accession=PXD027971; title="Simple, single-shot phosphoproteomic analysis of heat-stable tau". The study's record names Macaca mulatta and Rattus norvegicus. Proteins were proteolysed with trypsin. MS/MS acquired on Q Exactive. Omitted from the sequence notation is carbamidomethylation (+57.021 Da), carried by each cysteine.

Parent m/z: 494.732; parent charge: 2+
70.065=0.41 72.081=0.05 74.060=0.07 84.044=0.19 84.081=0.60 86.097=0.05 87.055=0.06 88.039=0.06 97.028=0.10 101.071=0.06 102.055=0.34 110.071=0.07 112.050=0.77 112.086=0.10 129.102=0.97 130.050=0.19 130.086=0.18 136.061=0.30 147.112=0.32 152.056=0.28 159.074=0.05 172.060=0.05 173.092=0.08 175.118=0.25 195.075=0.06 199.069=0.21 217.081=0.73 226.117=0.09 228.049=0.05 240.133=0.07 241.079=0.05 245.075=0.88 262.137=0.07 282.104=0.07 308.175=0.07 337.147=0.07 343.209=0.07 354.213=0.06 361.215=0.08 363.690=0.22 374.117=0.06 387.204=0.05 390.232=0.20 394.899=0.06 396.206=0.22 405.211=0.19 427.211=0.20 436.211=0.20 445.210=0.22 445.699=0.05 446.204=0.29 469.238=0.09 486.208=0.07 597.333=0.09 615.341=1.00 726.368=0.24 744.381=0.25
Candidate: DEEPQKDK
Reliability: 0.95
Next best: none
PTMs: none; Intensity explained: 60%; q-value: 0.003; From protein: Microtubule-associated protein 2 (Map2, P15146); Position in protein: 369-376; Taxon: Rattus norvegicus; Observed mass: 987.449 Da
Peak identities:
70.065=0.41[Imm-P] 72.081=0.05[unknown] 74.060=0.07[unknown] 84.044=0.19[Imm-E-18] 84.081=0.60[Imm-K-17] 86.097=0.05[unknown] 87.055=0.06[unknown] 88.039=0.06[a1] 97.028=0.10[unknown] 101.071=0.06[Imm-Q] 102.055=0.34[Imm-E] 110.071=0.07[unknown] 112.050=0.77[unknown] 112.086=0.10[unknown] 129.102=0.97[y1-18] 130.050=0.19[unknown] 130.086=0.18[y1-17] 136.061=0.30[unknown] 147.112=0.32[y1] 152.056=0.28[unknown] 159.074=0.05[unknown] 172.060=0.05[unknown] 173.092=0.08[unknown] 175.118=0.25[unknown] 195.075=0.06[unknown] 199.069=0.21[unknown] 217.081=0.73[a2] 226.117=0.09[int(PQ)] 228.049=0.05[unknown] 240.133=0.07[unknown] 241.079=0.05[unknown] 245.075=0.88[b2] 262.137=0.07[y2] 282.104=0.07[unknown] 308.175=0.07[y5^2] 337.147=0.07[unknown] 343.209=0.07[unknown] 354.213=0.06[int(PQK)] 361.215=0.08[unknown] 363.690=0.22[y6-18^2] 374.117=0.06[b3] 387.204=0.05[unknown] 390.232=0.20[y3] 394.899=0.06[unknown] 396.206=0.22[unknown] 405.211=0.19[unknown] 427.211=0.20[unknown] 436.211=0.20[unknown] 445.210=0.22[unknown] 445.699=0.05[unknown] 446.204=0.29[unknown] 469.238=0.09[int(PQKD)] 486.208=0.07[unknown] 597.333=0.09[y5-18] 615.341=1.00[y5] 726.368=0.24[y6-18] 744.381=0.25[y6]